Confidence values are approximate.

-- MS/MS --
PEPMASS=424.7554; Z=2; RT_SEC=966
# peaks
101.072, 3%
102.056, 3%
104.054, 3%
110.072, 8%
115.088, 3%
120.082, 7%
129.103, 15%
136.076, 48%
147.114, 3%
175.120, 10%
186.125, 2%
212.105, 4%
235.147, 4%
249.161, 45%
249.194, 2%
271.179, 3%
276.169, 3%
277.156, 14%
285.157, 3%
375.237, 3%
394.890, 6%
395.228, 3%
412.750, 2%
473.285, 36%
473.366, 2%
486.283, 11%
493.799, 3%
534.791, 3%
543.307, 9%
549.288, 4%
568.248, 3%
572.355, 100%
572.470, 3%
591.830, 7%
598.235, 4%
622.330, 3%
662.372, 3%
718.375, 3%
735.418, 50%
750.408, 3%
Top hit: IYVGQLR
Confidence: highly likely, 95%
Modified residues: none | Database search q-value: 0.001 | From protein: Stage 0 sporulation protein A homolog (DEACI_0999, A0A8S0XAV0) | Position in protein: 197-203 | Measured neutral mass: 847.496 Da
Matched peaks:
101.072  imm(Q)
136.076  imm(Y)
175.120  y1+
249.161  a2+
271.179  y2-NH3+
277.156  b2+
285.157  internal-VGQ
473.285  y4+
572.355  y5+
735.418  y6+

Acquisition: Material from Acididesulfobacillus acetoxydans was analysed. Cells sonicated, proteins reduced, alkylated, captured by protein aggregation capture, trypsin digested, C8 cleanup; nanoLC EASY-nLC1000 C18 50 min gradient, Orbitrap Exploris 480 DDA, MaxQuant LFQ. Experimental condition: strain: DSM 29876; material: cells; medium: anoxic basal medium with glycerol and yeast extract; time: mid-exponential phase; treatment: nitrate as electron acceptor (20 mM nitrate). Protease: trypsin. Fragmentation was carried out by HCD, with Orbitrap Exploris 480 as the instrument.